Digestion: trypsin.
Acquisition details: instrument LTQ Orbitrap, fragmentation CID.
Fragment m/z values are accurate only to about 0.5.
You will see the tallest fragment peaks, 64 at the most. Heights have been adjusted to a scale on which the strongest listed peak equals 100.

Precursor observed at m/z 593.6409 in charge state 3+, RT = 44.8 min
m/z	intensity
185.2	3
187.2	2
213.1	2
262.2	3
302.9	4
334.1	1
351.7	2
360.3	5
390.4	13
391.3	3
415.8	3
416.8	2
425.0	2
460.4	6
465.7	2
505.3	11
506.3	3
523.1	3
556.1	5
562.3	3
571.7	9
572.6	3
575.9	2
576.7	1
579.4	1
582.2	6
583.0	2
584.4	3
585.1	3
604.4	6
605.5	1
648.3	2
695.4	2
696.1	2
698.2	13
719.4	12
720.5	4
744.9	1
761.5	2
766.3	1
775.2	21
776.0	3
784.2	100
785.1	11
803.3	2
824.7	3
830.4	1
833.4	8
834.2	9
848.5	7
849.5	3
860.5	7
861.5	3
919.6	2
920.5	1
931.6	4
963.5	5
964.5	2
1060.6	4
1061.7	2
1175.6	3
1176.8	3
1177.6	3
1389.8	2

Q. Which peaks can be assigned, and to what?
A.
262.2,y(2) +SR
390.4,y(3) +K
505.3,y(4) +D
604.4,y(5) +V
302.9,y(5)^2
719.4,y(6) +D
360.3,y(6)^2
848.5,y(7) +E
425.0,y(7)^2
919.6,y(8) +A
460.4,y(8)^2
698.2,y(12)^2
784.2,y(14)^2 +GD
833.4,y(15)^2 +V
761.5,b(7)
860.5,b(8) +V
931.6,b(9) +A
1060.6,b(10) +E
1175.6,b(11) +D
695.4,b(13)^2 +VD
775.2,y(14)-H2O^2
185.2,a(2)
391.3,y(3) iso1
506.3,y(4) iso1
605.5,y(5) iso1
720.5,y(6) iso1
849.5,y(7) iso1
861.5,b(8) iso1
920.5,y(8) iso1
1061.7,b(10) iso1

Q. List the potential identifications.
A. LVGDRYGVAEDVDKSR
ID confidence: 99%

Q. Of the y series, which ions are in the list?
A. y2, y3, y4, y5, y6, y7, y8, y12, y14 and y15.